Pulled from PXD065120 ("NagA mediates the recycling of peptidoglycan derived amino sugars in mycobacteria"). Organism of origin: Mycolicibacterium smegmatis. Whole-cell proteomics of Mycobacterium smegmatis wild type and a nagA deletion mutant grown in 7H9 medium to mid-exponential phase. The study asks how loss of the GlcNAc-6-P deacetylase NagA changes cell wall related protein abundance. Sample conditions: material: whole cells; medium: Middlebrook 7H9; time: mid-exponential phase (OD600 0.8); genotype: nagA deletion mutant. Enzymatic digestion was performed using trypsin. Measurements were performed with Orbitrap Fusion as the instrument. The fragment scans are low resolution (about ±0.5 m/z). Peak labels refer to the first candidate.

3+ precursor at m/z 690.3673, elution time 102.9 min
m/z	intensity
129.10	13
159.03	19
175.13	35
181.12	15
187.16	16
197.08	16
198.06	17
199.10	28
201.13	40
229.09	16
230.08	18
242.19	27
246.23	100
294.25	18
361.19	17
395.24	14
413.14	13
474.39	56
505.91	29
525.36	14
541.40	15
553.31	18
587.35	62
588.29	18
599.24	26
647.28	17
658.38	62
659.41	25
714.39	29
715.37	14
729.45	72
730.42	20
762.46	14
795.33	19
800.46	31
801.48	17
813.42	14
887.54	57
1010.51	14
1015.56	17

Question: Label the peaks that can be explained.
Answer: 175.13 -> y1 +R, 246.23 -> y2 +A, 361.19 -> y3 +D, 181.12 -> y3++, 474.39 -> y4 +I, 587.35 -> y5 +L, 294.25 -> y5++, 658.38 -> y6 +A, 729.45 -> y7 +A, 800.46 -> y8 +A, 887.54 -> y9 +S, 1015.56 -> y10 +Q, 129.10 -> b2 +GA, 242.19 -> b3 +L, 553.31 -> b6 +PTL, 525.36 -> a6, 588.29 -> y5 isotope, 659.41 -> y6 isotope, 730.42 -> y7 isotope, 801.48 -> y8 isotope

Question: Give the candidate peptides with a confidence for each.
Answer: GALPTLTADDVQSAAALIDAR 0.99

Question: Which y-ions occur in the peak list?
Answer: y1, y2, y3, y4, y5, y6, y7, y8, y9 and y10.